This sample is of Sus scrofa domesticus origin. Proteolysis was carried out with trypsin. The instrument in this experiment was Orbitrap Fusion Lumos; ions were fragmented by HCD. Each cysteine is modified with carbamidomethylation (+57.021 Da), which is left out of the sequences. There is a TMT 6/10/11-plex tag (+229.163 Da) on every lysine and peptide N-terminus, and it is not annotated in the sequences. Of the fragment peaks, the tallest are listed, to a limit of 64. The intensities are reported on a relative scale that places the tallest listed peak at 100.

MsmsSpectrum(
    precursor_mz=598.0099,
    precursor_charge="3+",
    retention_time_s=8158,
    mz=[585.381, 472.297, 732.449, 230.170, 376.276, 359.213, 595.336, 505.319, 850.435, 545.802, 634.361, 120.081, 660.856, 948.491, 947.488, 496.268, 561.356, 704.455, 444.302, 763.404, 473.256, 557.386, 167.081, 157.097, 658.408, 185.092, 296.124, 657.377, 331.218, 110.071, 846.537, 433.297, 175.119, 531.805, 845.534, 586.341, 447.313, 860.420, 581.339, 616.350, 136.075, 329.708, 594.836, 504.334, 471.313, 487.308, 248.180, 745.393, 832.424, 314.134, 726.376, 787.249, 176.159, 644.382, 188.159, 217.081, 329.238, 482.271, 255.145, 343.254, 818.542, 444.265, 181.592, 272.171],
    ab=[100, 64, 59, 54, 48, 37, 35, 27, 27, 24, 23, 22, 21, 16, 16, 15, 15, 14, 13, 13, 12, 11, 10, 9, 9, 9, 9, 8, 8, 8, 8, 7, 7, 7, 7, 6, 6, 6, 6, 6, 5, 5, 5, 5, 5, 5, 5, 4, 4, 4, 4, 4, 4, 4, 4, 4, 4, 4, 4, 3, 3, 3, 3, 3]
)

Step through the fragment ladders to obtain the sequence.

Charge 3+ and m/z 598.0099 put the neutral mass of the precursor at 1791.008 Da.

y-ion series, C-terminus onward, starting at 19.018 (water plus a proton):
y1 376.276: +357.258 = K(+229.16)
y2 505.319: +129.043 = E
y3 634.361: +129.042 = E
y4 763.404: +129.043 = E
y5 850.435: +87.031 = S
y6 947.488: +97.053 = P
Delta mass, final y ion to intact peptide (MH+): 844.53 = an unread stretch

b ions, from the N-terminus, starting at a proton (1.007):
b1 359.213: +358.206 = E with the terminal +229.16
b2 472.297: +113.084 = L/I
b3 585.381: +113.084 = L/I
b4 732.449: +147.068 = F
b5 845.534: +113.085 = L/I

Sequence matched: EILFIPSEEEK (theoretical mass 1791.007 Da). Note that the steps do not separate L from I.

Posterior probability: 0.99
Fragment annotation: b3+ 585.381, b2+ 472.297, b4+ 732.449, intact tag 230.170, y1+ 376.276, b1+ 359.213, y2+ 505.319, y5+ 850.435, y3+ 634.361, F immonium 120.081, y6+ M+1 948.491, y6+ 947.488, a4+ 704.455, a2+ 444.302, y4+ 763.404, a3+ 557.386, int. PS-H2O 167.081, int. PS-CO 157.097, int. PS 185.092, int. PSE-H2O 296.124, a1+ 331.218, b5+ 845.534, y3-H2O+ 616.350, y2-H2O+ 487.308, y4-H2O+ 745.393, y5-H2O+ 832.424, int. PSE 314.134, int. SE 217.081